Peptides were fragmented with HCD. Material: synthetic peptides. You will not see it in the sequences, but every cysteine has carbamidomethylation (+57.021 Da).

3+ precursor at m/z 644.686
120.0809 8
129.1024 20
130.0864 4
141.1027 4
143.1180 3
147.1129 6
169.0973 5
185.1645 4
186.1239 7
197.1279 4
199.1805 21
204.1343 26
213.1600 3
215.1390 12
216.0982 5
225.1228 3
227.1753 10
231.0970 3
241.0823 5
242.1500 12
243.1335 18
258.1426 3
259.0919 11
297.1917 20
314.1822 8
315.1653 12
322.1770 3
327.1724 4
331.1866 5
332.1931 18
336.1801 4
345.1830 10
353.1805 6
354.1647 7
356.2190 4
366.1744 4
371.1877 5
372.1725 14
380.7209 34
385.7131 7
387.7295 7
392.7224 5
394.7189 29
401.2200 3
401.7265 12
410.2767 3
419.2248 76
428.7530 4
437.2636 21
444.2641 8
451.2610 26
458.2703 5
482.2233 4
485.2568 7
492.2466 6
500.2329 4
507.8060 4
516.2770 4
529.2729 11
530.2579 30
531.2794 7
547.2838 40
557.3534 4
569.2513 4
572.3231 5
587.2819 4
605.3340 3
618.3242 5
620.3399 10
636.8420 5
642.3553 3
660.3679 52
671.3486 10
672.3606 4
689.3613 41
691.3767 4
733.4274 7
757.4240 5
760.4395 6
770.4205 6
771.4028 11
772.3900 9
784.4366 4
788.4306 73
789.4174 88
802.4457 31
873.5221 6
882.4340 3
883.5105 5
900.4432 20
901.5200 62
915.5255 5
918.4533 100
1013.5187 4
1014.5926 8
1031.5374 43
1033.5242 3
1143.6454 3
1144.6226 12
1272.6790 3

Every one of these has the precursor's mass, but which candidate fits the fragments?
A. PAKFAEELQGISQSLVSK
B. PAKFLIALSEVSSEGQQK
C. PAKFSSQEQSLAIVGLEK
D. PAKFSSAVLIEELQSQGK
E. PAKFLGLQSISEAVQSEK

Chosen: D (PAKFSSAVLIEELQSQGK).

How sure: very strong, 99%
Peaks accounted for:
ion	m/z
y1	147.1129
y2	204.1343
y3	332.1931
y4	419.2248
y5	547.2838
y6	660.3679
y7	789.4174
y8	918.4533
y9	1031.5374
y9^2	516.2770
y10	1144.6226
b2	169.0973
b3	297.1917
b4	444.2641
b6	618.3242
b7	689.3613
b7^2	345.1830
b8	788.4306
b8^2	394.7189
b9	901.5200
b9^2	451.2610
b10	1014.5926
b10^2	507.8060
b11	1143.6454
b11^2	572.3231
b12	1272.6790
b12^2	636.8420
b14^2	757.4240
y1-H2O	129.1024
y1-NH3	130.0864
y2-H2O	186.1239
y3-H2O	314.1822
y3-NH3	315.1653
y5-H2O	529.2729
y5-NH3	530.2579
y6-H2O	642.3553
y6-NH3^2	322.1770
y7-NH3	772.3900
y8-H2O	900.4432
y9-H2O	1013.5187
b7-H2O	671.3486
b7-H2O^2	336.1801
b8-H2O	770.4205
b8-NH3	771.4028
b8-H2O^2	385.7131
b9-H2O	883.5105
a2	141.1027
a8	760.4395
a9	873.5221
internal VL-CO	185.1645
internal LI-CO	199.1805
internal VL	213.1600
internal IE-CO	215.1390
internal QS	216.0982
internal IE-H2O	225.1228
internal LI	227.1753
internal EE-CO	231.0970
internal EE-H2O	241.0823
internal LQ	242.1500
internal IE	243.1335
internal SAV	258.1426
internal EE	259.0919
internal LIE	356.2190
internal EELQ	500.2329
immonium F	120.0809